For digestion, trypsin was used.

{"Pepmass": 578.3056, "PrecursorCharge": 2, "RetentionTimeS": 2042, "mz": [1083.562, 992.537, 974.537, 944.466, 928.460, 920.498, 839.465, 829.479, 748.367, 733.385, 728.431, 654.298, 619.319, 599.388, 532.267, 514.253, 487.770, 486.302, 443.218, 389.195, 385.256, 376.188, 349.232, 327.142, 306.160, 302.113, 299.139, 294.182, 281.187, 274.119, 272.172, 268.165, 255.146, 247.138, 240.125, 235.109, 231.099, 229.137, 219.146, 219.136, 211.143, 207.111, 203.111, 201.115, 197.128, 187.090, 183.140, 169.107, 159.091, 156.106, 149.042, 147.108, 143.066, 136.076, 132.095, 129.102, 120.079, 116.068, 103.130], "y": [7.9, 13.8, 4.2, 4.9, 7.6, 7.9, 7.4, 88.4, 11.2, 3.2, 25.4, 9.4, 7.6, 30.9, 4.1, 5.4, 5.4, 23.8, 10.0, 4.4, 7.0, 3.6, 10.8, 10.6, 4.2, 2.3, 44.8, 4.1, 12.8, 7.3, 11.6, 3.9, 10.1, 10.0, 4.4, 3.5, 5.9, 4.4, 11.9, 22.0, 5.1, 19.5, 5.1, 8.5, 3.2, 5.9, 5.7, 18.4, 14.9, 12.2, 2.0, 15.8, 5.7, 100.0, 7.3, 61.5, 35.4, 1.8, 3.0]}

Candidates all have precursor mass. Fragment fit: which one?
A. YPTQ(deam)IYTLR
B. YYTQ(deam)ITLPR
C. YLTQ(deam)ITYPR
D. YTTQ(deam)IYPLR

Pick B, YYTQ(deam)ITLPR.

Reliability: 99%
Matched peaks:
272.172 y2
385.256 y3
486.302 y4
599.388 y5
728.431 y6
829.479 y7
992.537 y8
255.146 y2-NH3
974.537 y8-H2O
487.770 y8-H2O^2+
299.139 a2
211.143 int. LP
231.099 int. TQ(deam)
136.076 immonium Y